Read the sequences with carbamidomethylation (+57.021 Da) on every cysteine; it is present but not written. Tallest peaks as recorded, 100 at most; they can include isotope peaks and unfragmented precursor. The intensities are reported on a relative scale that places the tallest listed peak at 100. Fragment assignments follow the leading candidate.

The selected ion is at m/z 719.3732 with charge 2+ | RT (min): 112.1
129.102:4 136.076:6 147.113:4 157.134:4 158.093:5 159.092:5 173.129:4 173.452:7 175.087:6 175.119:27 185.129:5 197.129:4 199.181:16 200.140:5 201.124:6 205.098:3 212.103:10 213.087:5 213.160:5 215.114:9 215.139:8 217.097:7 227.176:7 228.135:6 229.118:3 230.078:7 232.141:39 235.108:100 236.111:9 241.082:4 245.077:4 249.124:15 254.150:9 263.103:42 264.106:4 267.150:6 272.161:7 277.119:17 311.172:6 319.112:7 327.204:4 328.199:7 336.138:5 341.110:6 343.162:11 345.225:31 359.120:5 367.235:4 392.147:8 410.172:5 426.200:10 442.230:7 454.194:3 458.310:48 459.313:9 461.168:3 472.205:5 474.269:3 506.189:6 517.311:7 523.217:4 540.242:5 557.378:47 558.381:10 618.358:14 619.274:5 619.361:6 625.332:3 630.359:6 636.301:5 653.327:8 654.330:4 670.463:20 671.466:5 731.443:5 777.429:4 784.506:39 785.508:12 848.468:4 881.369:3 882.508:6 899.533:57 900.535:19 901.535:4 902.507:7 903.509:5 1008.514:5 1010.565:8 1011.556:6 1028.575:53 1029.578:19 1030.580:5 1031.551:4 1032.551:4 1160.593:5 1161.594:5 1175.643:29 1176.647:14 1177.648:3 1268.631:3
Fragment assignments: a2 (235.108) | y8 (899.533) | y9 (1028.575) | y4 (458.310) | y5 (557.378) | b2 (263.103) | y7 (784.506) | y2 (232.141) | y3 (345.225) | y10 (1175.643) | y1 (175.119) | y6 (670.463) | y9 M+1 (1029.578) | y8 M+1 (900.535) | FE internal (277.119) | FE-CO internal (249.124) | y10 M+1 (1176.647) | y7 M+1 (785.508) | DNL internal (343.162) | y5 M+1 (558.381) | a2 M+1 (236.111) | y2-NH3 (215.114) | y4 M+1 (459.313) | FED internal (392.147) | y9-H2O (1010.565) | DNLV internal (442.230) | y3-NH3 (328.199) | DN internal (230.078) | y9-NH3 (1011.556) | y8-NH3 (882.508) | NL internal (228.135) | FEDN internal (506.189) | EDN-H2O internal (341.110) | b3 (410.172) | y1-NH3 (158.093) | EDN internal (359.120) | NL-CO internal (200.140) | y9 M+2 (1030.580) | y6 M+1 (671.466) | LV internal (213.160) | EDNL internal (472.205) | ED internal (245.077) | NLV internal (327.204) | y8 M+2 (901.535) | b2 M+1 (264.106) | y10 M+2 (1177.648) | b7 (881.369)
Rank 1: DFFEDNLVIIGR
Certainty: very strong
Chemical formula: C66H100N16O20; Precursor mass error: +1.3 ppm; Intensity explained: 73%; Bonds covered: 10 of 11; Neutral mass: 1436.732 Da
Probably co-isolated: ILPNVDNLIEEGNLTTQLR, 3+, precursor 718.06. Ions: b2 (227.176) | y4 (517.311) | y5 (618.358) | y6 (731.443) | y8 (902.507) | y9 (1031.551) | y10 (1160.593)

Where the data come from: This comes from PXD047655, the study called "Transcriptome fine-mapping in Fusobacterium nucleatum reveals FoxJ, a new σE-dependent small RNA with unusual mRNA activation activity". The sample material stems from Fusobacterium nucleatum subsp. nucleatum ATCC 23726. The digestion used trypsin. Instrument: Orbitrap Fusion (fragmentation by HCD).